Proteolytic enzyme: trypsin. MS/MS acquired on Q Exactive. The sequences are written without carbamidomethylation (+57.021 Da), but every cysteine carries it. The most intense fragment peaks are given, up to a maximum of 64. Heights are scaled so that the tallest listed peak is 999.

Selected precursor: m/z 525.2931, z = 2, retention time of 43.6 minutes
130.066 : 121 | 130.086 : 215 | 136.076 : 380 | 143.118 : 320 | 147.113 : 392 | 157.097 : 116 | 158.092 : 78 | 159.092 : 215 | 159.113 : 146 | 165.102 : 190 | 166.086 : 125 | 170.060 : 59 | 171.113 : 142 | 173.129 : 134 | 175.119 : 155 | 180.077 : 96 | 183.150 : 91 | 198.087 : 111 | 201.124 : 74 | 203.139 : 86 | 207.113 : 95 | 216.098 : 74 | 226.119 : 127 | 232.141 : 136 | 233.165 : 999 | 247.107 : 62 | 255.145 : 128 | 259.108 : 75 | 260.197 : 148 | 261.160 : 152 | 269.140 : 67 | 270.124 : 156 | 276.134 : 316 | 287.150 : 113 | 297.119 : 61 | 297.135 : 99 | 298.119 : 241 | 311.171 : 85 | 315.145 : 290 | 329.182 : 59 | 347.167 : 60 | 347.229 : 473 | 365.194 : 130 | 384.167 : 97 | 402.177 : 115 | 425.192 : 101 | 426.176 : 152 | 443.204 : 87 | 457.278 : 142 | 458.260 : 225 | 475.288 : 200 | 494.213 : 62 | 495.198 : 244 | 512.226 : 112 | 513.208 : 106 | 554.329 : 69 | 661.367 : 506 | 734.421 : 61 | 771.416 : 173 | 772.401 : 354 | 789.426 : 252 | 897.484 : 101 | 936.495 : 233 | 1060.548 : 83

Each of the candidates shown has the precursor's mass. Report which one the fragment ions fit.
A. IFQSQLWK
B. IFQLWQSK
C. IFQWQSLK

It is C, IFQWQSLK.

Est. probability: 99%
Peak assignments: 233.165 [a2+], 661.367 [y5+], 347.229 [y3+], 147.113 [y1+], 772.401 [y6-NH3+], 276.134 [int(FQ)], 315.145 [int(QW)], 789.426 [y6+], 936.495 [y7+], 458.260 [y4-NH3+], 159.092 [immonium W], 130.086 [y1-NH3+], 475.288 [y4+], 771.416 [y6-H2O+], 261.160 [b2+], 260.197 [y2+], 457.278 [y4-H2O+], 173.129 [int(SL-CO)], 402.177 [int(WQS)], 287.150 [int(QW-CO)], 198.087 [int(QS-H2O)], 384.167 [int(WQS-H2O)], 443.204 [int(QWQ)], 311.171 [int(QSL-H2O)], 201.124 [int(SL)], 216.098 [int(QS)], 329.182 [int(QSL)]